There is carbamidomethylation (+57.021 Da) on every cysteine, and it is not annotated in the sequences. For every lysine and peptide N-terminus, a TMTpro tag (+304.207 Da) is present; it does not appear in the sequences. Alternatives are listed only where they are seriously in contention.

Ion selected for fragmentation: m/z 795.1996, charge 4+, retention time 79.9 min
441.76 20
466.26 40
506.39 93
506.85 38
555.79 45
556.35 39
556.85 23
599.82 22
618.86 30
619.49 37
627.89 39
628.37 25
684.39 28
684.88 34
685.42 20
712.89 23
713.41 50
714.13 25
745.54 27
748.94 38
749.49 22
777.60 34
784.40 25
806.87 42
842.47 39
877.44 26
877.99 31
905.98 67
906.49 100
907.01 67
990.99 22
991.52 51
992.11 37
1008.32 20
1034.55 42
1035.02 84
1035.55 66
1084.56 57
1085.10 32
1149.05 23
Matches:
- IILTHEVSGLGAAGEVVDVKDGYAR [high]
PTMs: only the fixed ones
Formula: C129[13C]14H235N33[15N]4O43
Explained intensity: 45%
Cleavages seen: 11 of 24
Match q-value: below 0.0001
Protein: Large ribosomal subunit protein bL9 (rplI, A0A291QBQ0)
Organism: Streptomyces formicae
Measured neutral mass: 3176.769 Da
Stretches of unproven order: I1-T4, G14-D21, G22-R25
Labelled peaks: 441.76 [b(5)++], 466.26 [y(4)+], 506.39 [b(6)++], 599.82 [b(8)++], 627.89 [b(9)++], 684.39 [b(10)++ or y(18)-H2O+++], 712.89 [b(11)++], 745.54 [b(4)+], 748.94 [b(12)++], 784.40 [b(13)++], 806.87 [y(12)++], 877.44 [y(14)++ or b(15)++], 905.98 [y(15)++], 991.52 [y(17)++], 1035.02 [y(18)++], 1084.56 [y(19)++], 1149.05 [y(20)++]

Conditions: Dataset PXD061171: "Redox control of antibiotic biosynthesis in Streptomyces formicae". The origin of the sample is Streptomyces formicae. Sample details: material: whole-cell biomass; medium: SFM agar; time: 5 days growth. Enzyme: trypsin. Data were collected with CID fragmentation on Orbitrap Eclipse. Fragment tolerance: 0.5 m/z.